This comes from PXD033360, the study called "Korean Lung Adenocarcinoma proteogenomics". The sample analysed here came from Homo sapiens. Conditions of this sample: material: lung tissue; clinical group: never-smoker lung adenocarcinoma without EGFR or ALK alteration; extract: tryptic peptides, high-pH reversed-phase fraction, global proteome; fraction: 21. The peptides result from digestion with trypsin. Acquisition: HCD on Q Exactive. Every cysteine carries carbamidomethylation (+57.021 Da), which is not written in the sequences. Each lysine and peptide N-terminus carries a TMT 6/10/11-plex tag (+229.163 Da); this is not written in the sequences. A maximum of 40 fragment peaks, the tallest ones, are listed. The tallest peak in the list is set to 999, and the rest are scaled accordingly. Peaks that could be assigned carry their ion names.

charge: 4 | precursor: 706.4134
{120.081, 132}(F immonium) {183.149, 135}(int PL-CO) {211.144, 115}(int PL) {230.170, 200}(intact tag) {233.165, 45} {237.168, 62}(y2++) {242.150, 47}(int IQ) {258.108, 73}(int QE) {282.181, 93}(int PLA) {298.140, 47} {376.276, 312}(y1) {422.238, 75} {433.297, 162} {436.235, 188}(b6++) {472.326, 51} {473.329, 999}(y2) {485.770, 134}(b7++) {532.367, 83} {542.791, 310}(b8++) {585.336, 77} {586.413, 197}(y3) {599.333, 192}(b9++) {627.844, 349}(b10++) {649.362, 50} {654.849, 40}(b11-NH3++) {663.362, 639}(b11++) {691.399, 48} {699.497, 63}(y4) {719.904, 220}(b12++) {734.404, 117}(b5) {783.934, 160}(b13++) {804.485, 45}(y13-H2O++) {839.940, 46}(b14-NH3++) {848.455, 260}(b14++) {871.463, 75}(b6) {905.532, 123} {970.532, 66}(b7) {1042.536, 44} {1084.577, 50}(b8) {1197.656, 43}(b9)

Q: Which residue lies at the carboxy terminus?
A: Residue: lysine (K).

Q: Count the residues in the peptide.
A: Residue count: 22.

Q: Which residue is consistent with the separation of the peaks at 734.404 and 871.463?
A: They sit 137.059 apart, and that matches histidine (H) (residue mass 137.059).

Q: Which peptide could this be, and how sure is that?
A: YGNLGHVNIGAIQEPLAFILPK (prob. 99%)

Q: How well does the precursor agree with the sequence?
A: The calculated m/z is 706.4138, so the error is -0.5 ppm.

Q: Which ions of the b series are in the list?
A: b5, b6, b7, b8, b9, b10, b11, b12, b13 and b14.

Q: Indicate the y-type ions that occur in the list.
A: y1, y2, y3 and y4.